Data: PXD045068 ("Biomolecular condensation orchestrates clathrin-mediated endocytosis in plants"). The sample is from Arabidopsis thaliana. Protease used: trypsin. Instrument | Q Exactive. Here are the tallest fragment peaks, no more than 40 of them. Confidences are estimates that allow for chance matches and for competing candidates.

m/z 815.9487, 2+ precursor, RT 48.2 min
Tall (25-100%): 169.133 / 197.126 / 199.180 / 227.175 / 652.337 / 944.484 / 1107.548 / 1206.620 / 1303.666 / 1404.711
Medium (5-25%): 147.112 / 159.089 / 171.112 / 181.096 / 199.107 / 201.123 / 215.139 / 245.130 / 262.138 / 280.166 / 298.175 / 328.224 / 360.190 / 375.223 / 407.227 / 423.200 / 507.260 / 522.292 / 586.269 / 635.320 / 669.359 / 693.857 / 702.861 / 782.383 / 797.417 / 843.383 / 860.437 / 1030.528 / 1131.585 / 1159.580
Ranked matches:
#1 LLTPVYFQFFLDK	near certain, 99%
PTMs: none; Formula: C83H119N15O19; Theoretical neutral mass: 1629.8807 Da; Precursor error: +1.3 ppm; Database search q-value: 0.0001; Residues whose order the peaks leave open: none
Annotation: 147.112 is y1 | 262.138 is y2 | 375.223 is y3 | 522.292 is y4 | 669.359 is y5 | 797.417 is y6 | 944.484 is y7 | 1107.548 is y8 | 1206.620 is y9 | 1303.666 is y10 | 652.337 is y10++ | 1404.711 is y11 | 702.861 is y11++ | 227.175 is b2 | 328.224 is b3 | 693.857 is y11-H2O++ | 199.180 is a2 | 169.133 is internal-PV-CO | 171.112 is internal-TP-CO | 181.096 is internal-TP-H2O | 197.126 is internal-PV | 199.107 is internal-TP | 215.139 is internal-LT | 280.166 is internal-TPV-H2O | 298.175 is internal-TPV | 360.190 is internal-PVY | 423.200 is internal-FQF | 782.383 is internal-PVYFQF
Probably co-isolated: MLVYQDLLTGDELLSDSFPYK [z=3] - 245.130 is b2 | 407.227 is y3 | 507.260 is b4 | 635.320 is b5 | 843.383 is y7